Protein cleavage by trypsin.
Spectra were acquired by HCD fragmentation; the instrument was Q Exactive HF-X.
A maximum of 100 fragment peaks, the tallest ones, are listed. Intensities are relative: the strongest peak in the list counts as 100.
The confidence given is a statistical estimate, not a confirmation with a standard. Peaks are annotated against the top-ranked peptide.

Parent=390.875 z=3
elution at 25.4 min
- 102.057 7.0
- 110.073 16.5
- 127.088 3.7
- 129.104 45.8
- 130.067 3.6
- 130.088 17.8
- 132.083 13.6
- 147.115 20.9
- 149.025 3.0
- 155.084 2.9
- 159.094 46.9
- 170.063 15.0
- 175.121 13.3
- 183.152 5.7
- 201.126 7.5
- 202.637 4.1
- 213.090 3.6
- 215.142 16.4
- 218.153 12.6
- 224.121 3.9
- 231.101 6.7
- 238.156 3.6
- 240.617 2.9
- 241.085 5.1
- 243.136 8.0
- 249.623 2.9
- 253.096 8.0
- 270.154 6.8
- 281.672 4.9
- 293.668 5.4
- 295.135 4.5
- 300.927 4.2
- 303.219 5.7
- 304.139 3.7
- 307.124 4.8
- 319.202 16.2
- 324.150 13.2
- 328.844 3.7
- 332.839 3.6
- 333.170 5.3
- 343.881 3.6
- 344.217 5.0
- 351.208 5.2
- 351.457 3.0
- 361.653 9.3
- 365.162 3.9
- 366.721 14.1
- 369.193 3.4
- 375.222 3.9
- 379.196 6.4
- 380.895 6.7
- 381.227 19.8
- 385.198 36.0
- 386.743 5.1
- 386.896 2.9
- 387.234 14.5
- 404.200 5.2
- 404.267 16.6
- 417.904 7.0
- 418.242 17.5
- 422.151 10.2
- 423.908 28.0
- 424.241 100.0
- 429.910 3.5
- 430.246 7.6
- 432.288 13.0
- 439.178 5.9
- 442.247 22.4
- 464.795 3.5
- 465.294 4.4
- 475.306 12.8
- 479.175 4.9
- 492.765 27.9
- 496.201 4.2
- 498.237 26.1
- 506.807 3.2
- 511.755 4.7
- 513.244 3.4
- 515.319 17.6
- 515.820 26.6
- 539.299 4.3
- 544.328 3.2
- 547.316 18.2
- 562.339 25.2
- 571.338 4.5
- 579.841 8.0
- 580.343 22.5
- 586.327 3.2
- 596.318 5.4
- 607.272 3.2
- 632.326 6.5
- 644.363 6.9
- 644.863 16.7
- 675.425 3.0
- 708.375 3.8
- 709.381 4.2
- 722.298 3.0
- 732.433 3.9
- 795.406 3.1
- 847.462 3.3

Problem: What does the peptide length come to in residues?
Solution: Peptide length = 10 residues.

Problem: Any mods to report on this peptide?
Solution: No modifications to list.

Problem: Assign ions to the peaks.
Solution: {"y1 +K": 147.115, "y2 +A": 218.153, "y3 +T": 319.202, "y4 +L": 432.288, "y5 +D": 547.316, "y7 +GK": 732.433, "y7^2": 366.721, "y8 +D": 847.462, "y9^2 +H": 492.765, "y9^3": 328.844, "b2 +WH": 324.150, "b3 +D": 439.178, "b4 +G": 496.201, "y1-H2O": 129.104, "y1-NH3": 130.088, "y2-NH3": 201.126, "b5-NH3": 607.272, "b5-NH3^2": 304.139, "b6-NH3": 722.298, "b6-NH3^2": 361.653, "precursor-NH3^3": 385.198, "imm H": 110.073, "imm W": 159.094}

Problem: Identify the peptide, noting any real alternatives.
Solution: WHDGKDLTAK (99%)